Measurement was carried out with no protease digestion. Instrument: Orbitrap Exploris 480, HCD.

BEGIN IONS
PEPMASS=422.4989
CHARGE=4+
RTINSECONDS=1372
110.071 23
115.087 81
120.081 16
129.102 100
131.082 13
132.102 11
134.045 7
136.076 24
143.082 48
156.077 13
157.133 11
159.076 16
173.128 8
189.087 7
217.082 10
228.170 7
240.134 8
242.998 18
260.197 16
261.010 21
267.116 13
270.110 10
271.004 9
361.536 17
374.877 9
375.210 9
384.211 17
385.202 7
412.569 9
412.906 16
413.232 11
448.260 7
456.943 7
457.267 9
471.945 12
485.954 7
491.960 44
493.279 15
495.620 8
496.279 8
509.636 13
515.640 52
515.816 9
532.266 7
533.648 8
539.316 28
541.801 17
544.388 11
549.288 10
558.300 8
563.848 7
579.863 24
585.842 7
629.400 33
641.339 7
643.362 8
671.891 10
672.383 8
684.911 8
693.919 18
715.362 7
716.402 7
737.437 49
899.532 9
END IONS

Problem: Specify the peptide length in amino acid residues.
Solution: 16 amino acid residues.

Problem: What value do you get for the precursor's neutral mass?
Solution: The neutral mass is 1685.966 Da, from (m/z − 1.00728) × 4.

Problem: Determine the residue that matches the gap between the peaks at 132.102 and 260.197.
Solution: Between the peaks lies a gap of 128.095, matching lysine (K), for which the residue mass is 128.095.

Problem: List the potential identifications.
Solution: AAASEVKEQTKGKVKL
ID confidence: 99%
Close rivals: none

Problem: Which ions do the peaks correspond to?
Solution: a2+ at 115.087; int(AS-CO) at 131.082; y1+ at 132.102; b2+ at 143.082; int(AS) at 159.076; int(SE-CO) at 189.087; int(SE) at 217.082; int(VK) at 228.170; y2+ at 260.197; y13+++ at 491.960; y14+++ at 515.640; y9++ at 515.816; y15+++ at 539.316; y10++ at 579.863; y11++ at 629.400; y12-H2O++ at 684.911; y12++ at 693.919; y13++ at 737.437

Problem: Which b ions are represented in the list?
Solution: b2.

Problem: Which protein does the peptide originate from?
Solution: Protein disulfide-isomerase A6 (PDIA6, Q15084, Homo sapiens), residues 202 to 217.